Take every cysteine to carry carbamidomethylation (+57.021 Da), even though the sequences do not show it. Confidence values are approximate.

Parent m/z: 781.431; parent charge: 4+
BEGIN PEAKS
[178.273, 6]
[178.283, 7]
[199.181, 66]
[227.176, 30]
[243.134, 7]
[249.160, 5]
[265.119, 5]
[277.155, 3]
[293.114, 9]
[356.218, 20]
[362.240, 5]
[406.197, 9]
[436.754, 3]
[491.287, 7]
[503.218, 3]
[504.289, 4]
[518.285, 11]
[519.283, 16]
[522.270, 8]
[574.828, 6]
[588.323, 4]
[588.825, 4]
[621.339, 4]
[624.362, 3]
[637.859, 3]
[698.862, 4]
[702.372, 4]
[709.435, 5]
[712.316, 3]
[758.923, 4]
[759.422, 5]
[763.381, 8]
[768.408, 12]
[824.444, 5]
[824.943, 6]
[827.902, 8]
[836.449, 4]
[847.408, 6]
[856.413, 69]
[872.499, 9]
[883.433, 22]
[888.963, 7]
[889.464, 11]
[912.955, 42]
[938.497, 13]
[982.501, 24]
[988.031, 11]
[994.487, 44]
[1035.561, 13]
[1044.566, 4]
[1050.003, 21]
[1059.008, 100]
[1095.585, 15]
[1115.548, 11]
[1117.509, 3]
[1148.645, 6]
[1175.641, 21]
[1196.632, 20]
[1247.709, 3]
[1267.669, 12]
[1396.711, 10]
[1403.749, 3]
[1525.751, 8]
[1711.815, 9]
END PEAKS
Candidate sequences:
#1 LTRLPQYYIVVEMLEVPNKPTQLSYK | 0.90
Modifications: none; Source protein: Mediator of RNA polymerase II transcription subunit 14 (MED14, O60244); Taxon: Homo sapiens; Precursor neutral mass: 3121.695 Da
Annotated peaks:
ion	m/z
b7++	436.75
b8++	518.29
b9++	574.83
y10++	588.32
y10++ M+1	588.83
b10++	624.36
y11++	637.86
y12++	702.37
b6	709.44
y13++	758.92
y13++ M+1	759.42
y14++	824.44
y14++ M+1	824.94
y7	836.45
b7	872.50
y15++	888.96
y15++ M+1	889.46
y16++	938.50
y17++	988.03
b8	1035.56
y18++	1044.57
b9	1148.65
y10	1175.64
b10	1247.71
y12	1403.75

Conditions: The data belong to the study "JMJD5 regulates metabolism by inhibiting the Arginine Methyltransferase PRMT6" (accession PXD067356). Species listed for the study: Homo sapiens and Mus musculus. Digest: trypsin. Mass spectrometer Orbitrap Fusion Lumos, fragmentation HCD.